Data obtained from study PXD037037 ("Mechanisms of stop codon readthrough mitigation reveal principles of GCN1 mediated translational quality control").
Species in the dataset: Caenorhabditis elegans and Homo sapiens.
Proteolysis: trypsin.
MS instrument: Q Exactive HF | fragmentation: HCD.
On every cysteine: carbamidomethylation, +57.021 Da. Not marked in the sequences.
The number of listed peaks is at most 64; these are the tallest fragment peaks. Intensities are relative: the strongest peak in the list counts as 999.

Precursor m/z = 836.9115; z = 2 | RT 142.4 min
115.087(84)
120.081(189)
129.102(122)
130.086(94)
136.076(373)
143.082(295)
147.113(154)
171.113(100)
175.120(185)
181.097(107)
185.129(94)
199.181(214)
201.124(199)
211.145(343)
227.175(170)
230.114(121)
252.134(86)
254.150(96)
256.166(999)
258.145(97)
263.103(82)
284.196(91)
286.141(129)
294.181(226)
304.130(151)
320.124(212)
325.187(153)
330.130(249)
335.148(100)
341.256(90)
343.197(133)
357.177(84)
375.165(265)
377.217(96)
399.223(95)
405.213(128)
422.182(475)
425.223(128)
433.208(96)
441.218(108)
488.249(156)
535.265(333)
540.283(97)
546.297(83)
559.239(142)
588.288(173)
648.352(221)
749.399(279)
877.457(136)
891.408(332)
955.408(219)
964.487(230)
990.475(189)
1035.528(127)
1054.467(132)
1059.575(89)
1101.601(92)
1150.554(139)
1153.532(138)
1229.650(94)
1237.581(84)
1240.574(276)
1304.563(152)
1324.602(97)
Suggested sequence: AALLSYVGM[Oxidation]YYMFK
Reliability: 0.98
PTMs: oxidation on M9
Elemental formula: C80H117N15O20S2
Calculated mass: 1671.8041 Da
Share of listed intensity explained: 37%
Backbone bonds with an ion: 9 of 13
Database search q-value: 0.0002
Source protein: ATP synthase subunit e, mitochondrial (CELE_F44E5.1, Q9XU97)
Residues: 34-47
Protein's organism: Caenorhabditis elegans
Measured neutral mass: 1671.808 Da
Residues the ladder does not order: S5-Y6, G8-Y10
Ions assigned: 147.11 (y1), 294.18 (y2), 425.22 (y3), 588.29 (y4), 955.41 (y7), 1054.47 (y8), 1304.56 (y10), 143.08 (b2), 256.17 (b3), 129.10 (y1-H2O), 130.09 (y1-NH3), 891.41 (y7-CH4SO), 990.48 (y8-CH4SO), 1240.57 (y10-CH4SO), 115.09 (a2), 120.08 (F immonium), 136.08 (Y immonium)